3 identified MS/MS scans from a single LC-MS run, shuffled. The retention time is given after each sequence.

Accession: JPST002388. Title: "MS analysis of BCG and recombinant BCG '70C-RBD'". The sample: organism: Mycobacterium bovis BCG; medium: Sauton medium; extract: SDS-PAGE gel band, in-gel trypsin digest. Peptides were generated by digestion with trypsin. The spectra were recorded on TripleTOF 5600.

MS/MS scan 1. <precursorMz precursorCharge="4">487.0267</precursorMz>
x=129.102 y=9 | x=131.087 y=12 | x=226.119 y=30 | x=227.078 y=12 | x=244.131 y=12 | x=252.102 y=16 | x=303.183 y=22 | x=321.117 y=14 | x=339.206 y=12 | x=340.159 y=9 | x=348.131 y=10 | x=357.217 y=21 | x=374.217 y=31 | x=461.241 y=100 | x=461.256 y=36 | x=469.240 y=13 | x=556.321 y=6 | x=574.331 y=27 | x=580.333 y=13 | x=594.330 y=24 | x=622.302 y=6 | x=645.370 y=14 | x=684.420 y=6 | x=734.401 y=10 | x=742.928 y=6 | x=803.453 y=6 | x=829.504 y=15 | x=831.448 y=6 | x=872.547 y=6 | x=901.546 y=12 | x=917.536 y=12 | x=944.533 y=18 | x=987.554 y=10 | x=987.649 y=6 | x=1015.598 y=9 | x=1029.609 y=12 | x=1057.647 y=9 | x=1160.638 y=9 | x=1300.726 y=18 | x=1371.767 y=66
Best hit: DKLDSYVRPLLAISAQR
Estimated confidence: 0.99
Marked peaks:
x=129.102 y=9 (?) | x=131.087 y=12 (?) | x=226.119 y=30 (b2-H2O) | x=227.078 y=12 (?) | x=244.131 y=12 (b2) | x=252.102 y=16 (?) | x=303.183 y=22 (y2) | x=321.117 y=14 (?) | x=339.206 y=12 (b3-H2O) | x=340.159 y=9 (?) | x=348.131 y=10 (?) | x=357.217 y=21 (b3) | x=374.217 y=31 (y3) | x=461.241 y=100 (y4) | x=461.256 y=36 (?) | x=469.240 y=13 (?) | x=556.321 y=6 (y5-H2O) | x=574.331 y=27 (y5) | x=580.333 y=13 (?) | x=594.330 y=24 (b10²⁺) | x=622.302 y=6 (?) | x=645.370 y=14 (y6) | x=684.420 y=6 (?) | x=734.401 y=10 (b13-NH3²⁺) | x=742.928 y=6 (b13²⁺) | x=803.453 y=6 (?) | x=829.504 y=15 (?) | x=831.448 y=6 (?) | x=872.547 y=6 (?) | x=901.546 y=12 (?) | x=917.536 y=12 (?) | x=944.533 y=18 (?) | x=987.554 y=10 (?) | x=987.649 y=6 (?) | x=1015.598 y=9 (?) | x=1029.609 y=12 (?) | x=1057.647 y=9 (?) | x=1160.638 y=9 (?) | x=1300.726 y=18 (b11) | x=1371.767 y=66 (b12)
tR = 24.7 min

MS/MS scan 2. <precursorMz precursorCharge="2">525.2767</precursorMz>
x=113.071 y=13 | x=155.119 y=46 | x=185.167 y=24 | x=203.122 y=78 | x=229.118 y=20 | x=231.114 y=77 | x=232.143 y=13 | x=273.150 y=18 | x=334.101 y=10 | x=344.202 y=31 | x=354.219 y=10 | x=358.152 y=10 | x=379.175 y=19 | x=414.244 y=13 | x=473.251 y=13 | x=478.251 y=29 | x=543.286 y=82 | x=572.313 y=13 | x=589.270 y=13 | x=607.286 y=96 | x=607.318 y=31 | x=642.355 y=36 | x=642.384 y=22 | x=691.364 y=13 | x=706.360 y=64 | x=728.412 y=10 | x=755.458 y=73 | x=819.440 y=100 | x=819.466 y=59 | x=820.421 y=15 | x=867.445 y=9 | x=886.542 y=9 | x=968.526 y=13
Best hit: VMLVEVM(+15.99)GR
Estimated confidence: 0.99
Marked peaks:
x=113.071 y=13 (?) | x=155.119 y=46 (?) | x=185.167 y=24 (?) | x=203.122 y=78 (a2) | x=229.118 y=20 (VE internal) | x=231.114 y=77 (b2) | x=232.143 y=13 (y2) | x=273.150 y=18 (?) | x=334.101 y=10 (?) | x=344.202 y=31 (b3) | x=354.219 y=10 (?) | x=358.152 y=10 (?) | x=379.175 y=19 (y3) | x=414.244 y=13 (y4-CH4SO) | x=473.251 y=13 (?) | x=478.251 y=29 (y4) | x=543.286 y=82 (?) | x=572.313 y=13 (b5) | x=589.270 y=13 (y5-H2O) | x=607.286 y=96 (y5) | x=607.318 y=31 (?) | x=642.355 y=36 (y6-CH4SO) | x=642.384 y=22 (?) | x=691.364 y=13 (?) | x=706.360 y=64 (y6) | x=728.412 y=10 (?) | x=755.458 y=73 (?) | x=819.440 y=100 (y7) | x=819.466 y=59 (?) | x=820.421 y=15 (?) | x=867.445 y=9 (?) | x=886.542 y=9 (?) | x=968.526 y=13 (?)
tR = 18.9 min

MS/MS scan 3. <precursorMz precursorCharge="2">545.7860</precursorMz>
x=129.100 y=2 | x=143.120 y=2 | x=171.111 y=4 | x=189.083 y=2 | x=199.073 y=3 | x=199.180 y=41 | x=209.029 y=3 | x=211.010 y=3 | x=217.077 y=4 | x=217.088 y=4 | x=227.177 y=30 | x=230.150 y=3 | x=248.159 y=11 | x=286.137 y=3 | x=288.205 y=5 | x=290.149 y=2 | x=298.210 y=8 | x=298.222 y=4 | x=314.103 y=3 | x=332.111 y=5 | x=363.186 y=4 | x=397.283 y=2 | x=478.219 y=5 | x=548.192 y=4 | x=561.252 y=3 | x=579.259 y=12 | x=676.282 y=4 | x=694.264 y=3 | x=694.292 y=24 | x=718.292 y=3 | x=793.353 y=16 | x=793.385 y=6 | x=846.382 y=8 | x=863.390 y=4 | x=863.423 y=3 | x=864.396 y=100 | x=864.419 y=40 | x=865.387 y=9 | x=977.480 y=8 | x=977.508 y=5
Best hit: IIAVDTDDTK
Estimated confidence: 0.99
Marked peaks:
x=129.100 y=2 (?) | x=143.120 y=2 (?) | x=171.111 y=4 (?) | x=189.083 y=2 (?) | x=199.073 y=3 (?) | x=199.180 y=41 (a2) | x=209.029 y=3 (?) | x=211.010 y=3 (?) | x=217.077 y=4 (?) | x=217.088 y=4 (?) | x=227.177 y=30 (b2) | x=230.150 y=3 (y2-H2O) | x=248.159 y=11 (y2) | x=286.137 y=3 (?) | x=288.205 y=5 (?) | x=290.149 y=2 (?) | x=298.210 y=8 (b3) | x=298.222 y=4 (?) | x=314.103 y=3 (?) | x=332.111 y=5 (DTD internal) | x=363.186 y=4 (y3) | x=397.283 y=2 (b4) | x=478.219 y=5 (y4) | x=548.192 y=4 (?) | x=561.252 y=3 (y5-H2O) | x=579.259 y=12 (y5) | x=676.282 y=4 (y6-H2O) | x=694.264 y=3 (?) | x=694.292 y=24 (y6) | x=718.292 y=3 (?) | x=793.353 y=16 (y7) | x=793.385 y=6 (?) | x=846.382 y=8 (y8-H2O) | x=863.390 y=4 (?) | x=863.423 y=3 (?) | x=864.396 y=100 (y8) | x=864.419 y=40 (?) | x=865.387 y=9 (?) | x=977.480 y=8 (y9) | x=977.508 y=5 (?)
tR = 15.1 min